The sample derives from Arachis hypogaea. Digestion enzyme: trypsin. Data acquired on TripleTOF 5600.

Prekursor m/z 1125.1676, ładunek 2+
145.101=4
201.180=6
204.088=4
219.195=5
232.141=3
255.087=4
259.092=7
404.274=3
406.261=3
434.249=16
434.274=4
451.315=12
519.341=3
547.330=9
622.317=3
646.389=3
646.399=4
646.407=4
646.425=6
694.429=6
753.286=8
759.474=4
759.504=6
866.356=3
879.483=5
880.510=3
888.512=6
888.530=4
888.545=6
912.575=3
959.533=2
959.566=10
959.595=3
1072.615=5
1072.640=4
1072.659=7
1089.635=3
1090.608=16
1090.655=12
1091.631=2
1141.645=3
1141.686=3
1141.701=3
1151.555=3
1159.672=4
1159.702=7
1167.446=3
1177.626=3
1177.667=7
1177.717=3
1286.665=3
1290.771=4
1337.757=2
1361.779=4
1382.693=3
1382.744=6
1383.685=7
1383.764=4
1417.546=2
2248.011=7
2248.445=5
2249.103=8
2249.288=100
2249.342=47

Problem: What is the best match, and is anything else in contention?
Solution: (+304.21)-EIVLEALSPLGEGSVK(+304.21)
Conf.: near certain, 99%
Also possible: nothing close

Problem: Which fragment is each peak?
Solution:
406.261,a1
434.249,b1
451.315,y1
519.341,a2
547.330,b2
646.407,b3
694.429,y4
759.504,b4
880.510,y6
888.530,b5
959.566,b6
1072.640,y8-18
1072.659,b7
1090.655,y8
1141.686,b8-18
1159.672,y9-18
1159.702,b8
1177.667,y9
1290.771,y10
1361.779,y11

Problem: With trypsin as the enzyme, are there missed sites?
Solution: None.

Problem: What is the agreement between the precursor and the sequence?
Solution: Since the calculated m/z is 1125.1643, the error works out to +3.0 ppm.

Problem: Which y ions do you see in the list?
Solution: y1, y4, y6, y8, y9, y10 and y11.

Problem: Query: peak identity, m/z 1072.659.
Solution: What appears at m/z 1072.659 is b7, namely the first 7 residues (EIVLEAL), charge 1+.